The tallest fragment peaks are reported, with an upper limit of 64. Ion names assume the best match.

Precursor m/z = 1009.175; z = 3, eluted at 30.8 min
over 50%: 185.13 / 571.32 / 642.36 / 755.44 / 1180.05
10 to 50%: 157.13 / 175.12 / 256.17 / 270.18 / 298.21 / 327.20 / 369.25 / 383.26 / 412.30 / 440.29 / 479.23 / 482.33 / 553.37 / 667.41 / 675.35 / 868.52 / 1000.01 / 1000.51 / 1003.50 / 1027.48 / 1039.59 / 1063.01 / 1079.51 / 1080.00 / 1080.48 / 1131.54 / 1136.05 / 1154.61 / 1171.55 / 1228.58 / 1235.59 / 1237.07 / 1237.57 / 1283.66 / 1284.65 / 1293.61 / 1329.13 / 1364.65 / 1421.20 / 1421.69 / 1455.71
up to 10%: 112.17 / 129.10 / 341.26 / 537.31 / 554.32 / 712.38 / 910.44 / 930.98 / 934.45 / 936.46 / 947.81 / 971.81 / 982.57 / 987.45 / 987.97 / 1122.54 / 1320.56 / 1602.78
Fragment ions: 175.12 y(1) +R, 571.32 y(5), 642.36 y(6) +A, 755.44 y(7) +I, 868.52 y(8) +I, 982.57 y(9) +N, 1039.59 y(10) +G, 1154.61 y(11) +D, 1283.66 y(12) +E, 1455.71 y(14) +GD, 1602.78 y(15) +F, 934.45 y(18) 2+ +HGA, 1027.48 y(20) 2+ +GE, 1063.01 y(21) 2+ +A, 1131.54 y(22) 2+ +H, 1180.05 y(23) 2+ +P, 1237.07 y(24) 2+ +N, 1293.61 y(25) 2+ +L, 1329.13 y(26) 2+ +A, 1364.65 y(27) 2+ +A, 1421.20 y(28) 2+ +L, 185.13 b(2) +IA, 298.21 b(3) +L, 369.25 b(4) +A, 440.29 b(5) +A, 553.37 b(6) +L, 667.41 b(7) +N, 712.38 b(15) 2+, 936.46 b(19) 2+, 1079.51 b(22) 2+ +DGN, 1136.05 b(23) 2+ +I, 1171.55 y(23)-NH3 2+, 1228.58 y(24)-NH3 2+, 157.13 a(2), 341.26 a(4), 412.30 a(5), 1003.50 precursor-NH3 3+, 256.17 int ALA, 327.20 int ALAA, 1237.57 y(24) 2+ 13C, 1421.69 y(28) 2+ 13C
Likeliest peptide: IALAALNPHAGEHGAFGDEDGNIIAPAVER (99%)
Modifications: none | Molecular formula: C132H205N39O43 | Calculated monoisotopic mass: 3024.5053 Da | Bonds covered: 21 of 29 | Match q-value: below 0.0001 | Neutral mass: 3024.503 Da | Order taken from the database: I1-A2, G11-E12, H13-A15, G17-D18, P26-E29

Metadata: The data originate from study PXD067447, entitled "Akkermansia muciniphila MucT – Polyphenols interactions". Biological source: Akkermansia muciniphila ATCC BAA-835. Experimental condition: strain: MucT (ATCC BAA-835); material: cells; medium: basal medium; treatment: vehicle control; time: 21 h. The protein sample was treated with trypsin for digestion. The peptide ions were fragmented by HCD; the mass spectrometer was Orbitrap Exploris 480.